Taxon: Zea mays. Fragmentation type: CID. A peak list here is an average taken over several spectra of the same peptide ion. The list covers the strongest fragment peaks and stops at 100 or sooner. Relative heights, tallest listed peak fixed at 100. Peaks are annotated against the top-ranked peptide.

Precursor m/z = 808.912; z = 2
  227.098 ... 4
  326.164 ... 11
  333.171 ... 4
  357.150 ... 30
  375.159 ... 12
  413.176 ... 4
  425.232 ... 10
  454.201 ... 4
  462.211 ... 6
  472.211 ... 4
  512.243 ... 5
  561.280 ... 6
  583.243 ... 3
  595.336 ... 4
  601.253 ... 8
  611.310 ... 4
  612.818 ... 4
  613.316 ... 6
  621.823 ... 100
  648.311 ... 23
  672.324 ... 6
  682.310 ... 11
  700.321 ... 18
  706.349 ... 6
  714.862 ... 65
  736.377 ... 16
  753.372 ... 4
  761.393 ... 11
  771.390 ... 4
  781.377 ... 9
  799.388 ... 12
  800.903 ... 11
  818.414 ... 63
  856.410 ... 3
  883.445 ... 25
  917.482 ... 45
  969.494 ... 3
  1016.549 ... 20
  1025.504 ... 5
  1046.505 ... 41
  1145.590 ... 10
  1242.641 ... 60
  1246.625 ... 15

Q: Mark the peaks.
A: y3 (333.171), y4 (462.211), y5 (561.280), y6 (648.311), y7 (761.393), y8 (818.414), y9 (917.482), y10 (1016.549), y11 (1145.590), y12 (1242.641), y12^2 (621.823), y13^2 (714.862), b3 (375.159), b4 (472.211), b5 (601.253), b6 (700.321), b7 (799.388), b8 (856.410), b9 (969.494), y12-18^2 (612.818), y12-17^2 (613.316), y13-17^2 (706.349), b3-18 (357.150), b4-18 (454.201), b5-18 (583.243), b6-18 (682.310), b7-18 (781.377), a6 (672.324), a7 (771.390), PE internal (227.098), PEV internal (326.164), WPE internal (413.176), PEVV internal (425.232), WPEV internal (512.243), PEVVGL internal (595.336)

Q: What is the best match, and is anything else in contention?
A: {"TSWPEVVGLSVEDAK": 0.99}